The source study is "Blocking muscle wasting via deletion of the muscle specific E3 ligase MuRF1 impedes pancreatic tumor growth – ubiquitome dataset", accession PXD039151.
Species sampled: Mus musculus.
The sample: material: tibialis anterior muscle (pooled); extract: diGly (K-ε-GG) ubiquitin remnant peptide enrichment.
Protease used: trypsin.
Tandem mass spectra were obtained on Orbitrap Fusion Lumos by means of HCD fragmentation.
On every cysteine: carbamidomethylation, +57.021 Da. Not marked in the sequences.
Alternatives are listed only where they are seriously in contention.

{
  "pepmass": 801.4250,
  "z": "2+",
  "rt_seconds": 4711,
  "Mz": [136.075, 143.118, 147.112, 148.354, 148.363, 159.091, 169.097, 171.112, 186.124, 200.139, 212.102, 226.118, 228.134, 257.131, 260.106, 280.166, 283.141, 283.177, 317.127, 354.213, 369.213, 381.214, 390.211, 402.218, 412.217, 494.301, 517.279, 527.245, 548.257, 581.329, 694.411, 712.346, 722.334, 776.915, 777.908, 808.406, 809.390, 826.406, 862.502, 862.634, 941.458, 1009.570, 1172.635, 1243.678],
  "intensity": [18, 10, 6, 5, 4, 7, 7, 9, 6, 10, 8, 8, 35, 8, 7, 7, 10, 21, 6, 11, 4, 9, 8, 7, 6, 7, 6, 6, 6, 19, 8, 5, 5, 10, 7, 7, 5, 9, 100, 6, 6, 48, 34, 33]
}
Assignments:
| m/z | ion |
|---|---|
| 147.112 | y1 |
| 381.214 | y3 |
| 494.301 | y4 |
| 581.329 | y5 |
| 694.411 | y6 |
| 862.502 | y8 |
| 1009.570 | y9 |
| 1172.635 | y10 |
| 1243.678 | y11 |
| 171.112 | b2 |
| 228.134 | b3 |
| 722.334 | b7-18 |
| 143.118 | a2 |
| 200.139 | a3 |
| 169.097 | int(PA) |
| 260.106 | int(GMA) |
| 369.213 | int(PAIS) |
| 136.075 | imm. Y |
Suggested sequence: GLGMAYFPAISLSFK (prob. 0.99)
PTMs: none
Formula: C77H116N16O19S
Monoisotopic mass: 1600.8323 Da
Mass error: +1.9 ppm
Observed mass: 1600.835 Da
Order taken from the database: G1-L2, P8-A9, S13-F14